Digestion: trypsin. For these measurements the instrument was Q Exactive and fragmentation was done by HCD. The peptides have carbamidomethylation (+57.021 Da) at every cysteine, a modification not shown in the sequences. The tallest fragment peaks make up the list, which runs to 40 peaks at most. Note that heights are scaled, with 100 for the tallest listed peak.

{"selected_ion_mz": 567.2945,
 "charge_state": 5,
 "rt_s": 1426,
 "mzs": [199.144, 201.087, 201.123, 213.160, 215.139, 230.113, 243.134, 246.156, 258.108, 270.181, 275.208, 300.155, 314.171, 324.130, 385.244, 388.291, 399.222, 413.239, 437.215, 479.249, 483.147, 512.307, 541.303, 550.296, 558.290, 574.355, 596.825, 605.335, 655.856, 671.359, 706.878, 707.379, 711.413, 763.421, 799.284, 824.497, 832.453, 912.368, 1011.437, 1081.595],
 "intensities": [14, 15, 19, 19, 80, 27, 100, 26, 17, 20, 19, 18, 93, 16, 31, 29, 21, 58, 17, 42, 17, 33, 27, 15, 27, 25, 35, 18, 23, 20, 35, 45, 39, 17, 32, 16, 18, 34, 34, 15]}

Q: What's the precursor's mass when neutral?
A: Taking the proton mass 1.00728 off the m/z and then multiplying by 5 gives 2831.436 Da.

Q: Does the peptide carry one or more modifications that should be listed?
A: No, none to report.

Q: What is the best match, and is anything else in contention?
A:
  LEAVVLSTQHDDDVTQEQIHADIKK | 99%

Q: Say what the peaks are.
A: 199.144 VV internal; 201.087 EA internal; 201.123 LS internal; 213.160 VL internal; 215.139 a2; 230.113 TQ internal; 243.134 b2; 258.108 QE internal; 270.181 AVV internal; 275.208 y2; 300.155 EAV internal; 314.171 b3; 324.130 HAD internal; 385.244 a4; 388.291 y3; 399.222 EAVV internal; 413.239 b4; 437.215 IHAD internal; 483.147 HDDD internal; 512.307 b5; 541.303 y9²⁺; 574.355 y5; 596.825 y10-NH3²⁺; 605.335 y10²⁺; 655.856 y11²⁺; 711.413 y6; 824.497 y7; 1081.595 y9

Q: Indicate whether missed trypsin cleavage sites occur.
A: missed=1; after K24.